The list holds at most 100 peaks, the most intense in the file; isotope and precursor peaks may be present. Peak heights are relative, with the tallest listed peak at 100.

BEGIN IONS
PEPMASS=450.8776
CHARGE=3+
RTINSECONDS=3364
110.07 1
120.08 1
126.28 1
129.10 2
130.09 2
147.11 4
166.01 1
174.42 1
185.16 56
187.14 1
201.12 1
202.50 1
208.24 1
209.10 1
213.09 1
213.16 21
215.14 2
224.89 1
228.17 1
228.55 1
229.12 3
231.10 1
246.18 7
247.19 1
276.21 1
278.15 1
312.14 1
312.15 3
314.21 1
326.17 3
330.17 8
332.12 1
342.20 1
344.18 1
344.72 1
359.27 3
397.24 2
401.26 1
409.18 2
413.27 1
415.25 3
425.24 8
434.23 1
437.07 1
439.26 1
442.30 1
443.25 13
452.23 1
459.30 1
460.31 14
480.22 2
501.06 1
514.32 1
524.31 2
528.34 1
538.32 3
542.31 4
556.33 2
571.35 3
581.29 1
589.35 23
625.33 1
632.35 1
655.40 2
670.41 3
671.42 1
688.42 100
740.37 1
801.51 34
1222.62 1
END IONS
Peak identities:
m/z 147.11: y1 +K
m/z 278.15: y2 +M
m/z 740.37: y6
m/z 209.10: b2 +HA
m/z 409.18: b4 +AE
m/z 480.22: b5 +A
m/z 129.10: y1-H2O
m/z 130.09: y1-NH3
m/z 452.23: a5
m/z 110.07: imm(H)
m/z 120.08: imm(F)
Match: HAAEAMDSFLMK (90%)
Modified residues: none | Formula: C58H91N15O18S2 | Theoretical neutral mass: 1349.6108 Da | Explained intensity: 5% | Measured neutral mass: 1349.611 Da | Stretches of unproven order: H1-A2, A3-E4, D7-L10

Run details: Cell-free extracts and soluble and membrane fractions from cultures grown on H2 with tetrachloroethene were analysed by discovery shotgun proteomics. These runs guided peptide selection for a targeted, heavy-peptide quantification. Enzyme: trypsin. Analysis was carried out on Orbitrap Exploris 480.